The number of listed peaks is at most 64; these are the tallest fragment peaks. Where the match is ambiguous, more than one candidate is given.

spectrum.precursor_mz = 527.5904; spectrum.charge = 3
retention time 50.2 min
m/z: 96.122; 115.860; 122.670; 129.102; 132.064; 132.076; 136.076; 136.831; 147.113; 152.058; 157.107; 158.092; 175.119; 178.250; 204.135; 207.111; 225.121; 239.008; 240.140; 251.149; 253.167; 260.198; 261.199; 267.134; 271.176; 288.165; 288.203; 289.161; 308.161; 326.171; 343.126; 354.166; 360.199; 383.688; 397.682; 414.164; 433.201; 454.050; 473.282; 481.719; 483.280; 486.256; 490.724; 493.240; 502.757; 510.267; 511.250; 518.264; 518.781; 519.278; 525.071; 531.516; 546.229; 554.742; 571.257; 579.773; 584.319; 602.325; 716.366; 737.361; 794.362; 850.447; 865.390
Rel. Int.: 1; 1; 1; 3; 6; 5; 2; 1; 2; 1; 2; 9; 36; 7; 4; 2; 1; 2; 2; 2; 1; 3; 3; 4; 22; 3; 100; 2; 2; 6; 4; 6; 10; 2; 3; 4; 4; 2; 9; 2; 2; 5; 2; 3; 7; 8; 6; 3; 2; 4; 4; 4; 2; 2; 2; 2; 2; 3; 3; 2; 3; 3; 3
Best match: LHHYENANELANR
Est. probability: 0.99
Close rivals: nothing close
Modified residues: none
Formula: C67H101N23O22
Explained intensity: 28%
Bond coverage: 8 of 12
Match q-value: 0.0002
Precursor neutral mass: 1579.749 Da
Residues whose order the peaks leave open: L1-H2, H3-N6
Ion assignments:
mz,ion
136.076,imm. Y
157.107,y1-H2O
158.092,y1-NH3
175.119,y1
251.149,b2
267.134,b4-H2O^2
289.161,y2
360.199,y3
397.682,b6^2
433.201,b7^2
473.282,y4
546.229,b9-NH3^2
554.742,b9^2
584.319,y5-H2O
602.325,y5
716.366,y6
794.362,b6
865.390,b7

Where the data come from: Experimental condition: organism: Saccharomyces cerevisiae. The protease used was trypsin. Fragmentation mode: HCD.